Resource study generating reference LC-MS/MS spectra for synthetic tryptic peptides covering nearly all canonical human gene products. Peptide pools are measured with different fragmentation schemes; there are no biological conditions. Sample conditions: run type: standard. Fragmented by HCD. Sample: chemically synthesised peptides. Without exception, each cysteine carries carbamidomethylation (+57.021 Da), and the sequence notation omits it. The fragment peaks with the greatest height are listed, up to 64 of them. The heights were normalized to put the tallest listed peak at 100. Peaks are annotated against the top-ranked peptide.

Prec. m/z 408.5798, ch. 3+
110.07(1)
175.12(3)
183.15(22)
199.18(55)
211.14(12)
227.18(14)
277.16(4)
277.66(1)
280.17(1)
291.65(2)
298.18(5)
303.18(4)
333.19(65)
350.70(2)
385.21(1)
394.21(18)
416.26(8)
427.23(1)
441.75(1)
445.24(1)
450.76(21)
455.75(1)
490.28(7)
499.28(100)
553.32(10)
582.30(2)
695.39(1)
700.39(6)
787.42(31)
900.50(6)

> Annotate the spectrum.
175.12 y1; 303.18 y2; 416.26 y3; 553.32 y4; 277.16 y4++; 700.39 y5; 350.70 y5++; 787.42 y6; 394.21 y6++; 900.50 y7; 450.76 y7++; 499.28 y8++; 333.19 y8+++; 227.18 b2; 385.21 y6-H2O++; 441.75 y7-H2O++; 490.28 y8-H2O++; 199.18 a2; 183.15 internal IP-CO; 211.14 internal IP; 280.17 internal PLS-H2O; 298.18 internal PLS; 445.24 internal PLSF; 582.30 internal PLSFH; 695.39 internal PLSFHL; 110.07 H immonium

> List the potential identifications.
LIPLSFHLQR
Confidence in the match: 99%
Other possibilities: none in contention